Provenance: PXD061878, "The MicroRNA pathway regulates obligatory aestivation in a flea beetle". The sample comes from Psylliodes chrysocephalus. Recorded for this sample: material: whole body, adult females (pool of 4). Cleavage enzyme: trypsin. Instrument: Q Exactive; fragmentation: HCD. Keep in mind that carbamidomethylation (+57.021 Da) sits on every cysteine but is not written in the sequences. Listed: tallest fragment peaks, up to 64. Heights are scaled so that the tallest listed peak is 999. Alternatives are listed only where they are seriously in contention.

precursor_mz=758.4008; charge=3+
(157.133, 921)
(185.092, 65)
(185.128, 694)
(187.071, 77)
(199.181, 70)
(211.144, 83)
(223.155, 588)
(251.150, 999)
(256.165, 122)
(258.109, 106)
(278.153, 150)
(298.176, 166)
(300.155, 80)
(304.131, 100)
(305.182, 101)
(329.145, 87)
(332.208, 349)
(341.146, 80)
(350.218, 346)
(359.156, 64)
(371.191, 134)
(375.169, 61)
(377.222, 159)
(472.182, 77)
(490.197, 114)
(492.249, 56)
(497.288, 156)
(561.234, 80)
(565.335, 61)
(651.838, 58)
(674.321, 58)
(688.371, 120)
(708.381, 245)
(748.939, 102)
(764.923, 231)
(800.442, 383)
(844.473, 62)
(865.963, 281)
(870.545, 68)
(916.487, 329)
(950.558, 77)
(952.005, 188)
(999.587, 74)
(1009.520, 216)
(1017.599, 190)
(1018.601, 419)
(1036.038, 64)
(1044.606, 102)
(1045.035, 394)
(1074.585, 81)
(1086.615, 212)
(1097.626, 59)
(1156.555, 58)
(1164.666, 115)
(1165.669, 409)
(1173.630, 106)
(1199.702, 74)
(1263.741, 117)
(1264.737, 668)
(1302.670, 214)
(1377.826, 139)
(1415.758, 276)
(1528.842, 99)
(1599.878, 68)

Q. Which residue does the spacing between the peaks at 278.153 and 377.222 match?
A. Gap: 99.069 | Match: valine (V) | Residue mass: 99.068

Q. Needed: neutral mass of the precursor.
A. Using (m/z − 1.00728) × 3, the mass is 2272.181 Da.

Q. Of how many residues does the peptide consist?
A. 21 amino acid residues.

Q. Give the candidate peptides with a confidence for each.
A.
* ALADATMAIIEESIRPVDVMK [almost certain]

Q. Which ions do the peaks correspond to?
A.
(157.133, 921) a2
(185.092, 65) unknown
(185.128, 694) b2
(187.071, 77) AD internal
(199.181, 70) unknown
(211.144, 83) unknown
(223.155, 588) unknown
(251.150, 999) unknown
(256.165, 122) b3
(258.109, 106) ADA internal
(278.153, 150) y2
(298.176, 166) unknown
(300.155, 80) LAD internal
(304.131, 100) ATM internal
(305.182, 101) unknown
(329.145, 87) unknown
(332.208, 349) unknown
(341.146, 80) unknown
(350.218, 346) unknown
(359.156, 64) ADAT internal
(371.191, 134) b4
(375.169, 61) ATMA internal
(377.222, 159) y3
(472.182, 77) unknown
(490.197, 114) unknown
(492.249, 56) y4
(497.288, 156) unknown
(561.234, 80) unknown
(565.335, 61) unknown
(651.838, 58) y11(2+)
(674.321, 58) b7
(688.371, 120) y6
(708.381, 245) y12(2+)
(748.939, 102) unknown
(764.923, 231) y13(2+)
(800.442, 383) y14(2+)
(844.473, 62) y7
(865.963, 281) y15(2+)
(870.545, 68) unknown
(916.487, 329) y16(2+)
(950.558, 77) unknown
(952.005, 188) y17(2+)
(999.587, 74) unknown
(1009.520, 216) y18(2+)
(1017.599, 190) unknown
(1018.601, 419) unknown
(1036.038, 64) y19-H2O(2+)
(1044.606, 102) unknown
(1045.035, 394) y19(2+)
(1074.585, 81) unknown
(1086.615, 212) unknown
(1097.626, 59) unknown
(1156.555, 58) unknown
(1164.666, 115) unknown
(1165.669, 409) unknown
(1173.630, 106) y10
(1199.702, 74) unknown
(1263.741, 117) unknown
(1264.737, 668) unknown
(1302.670, 214) y11
(1377.826, 139) unknown
(1415.758, 276) y12
(1528.842, 99) y13
(1599.878, 68) y14
Probable co-eluting peptide: HLVFPLLEFLSAK (2+), giving 251.150 b2, 305.182 y3, 350.218 b3, 497.288 b4, 565.335 y5, 1017.599 y9, 1164.666 y10, 1263.741 y11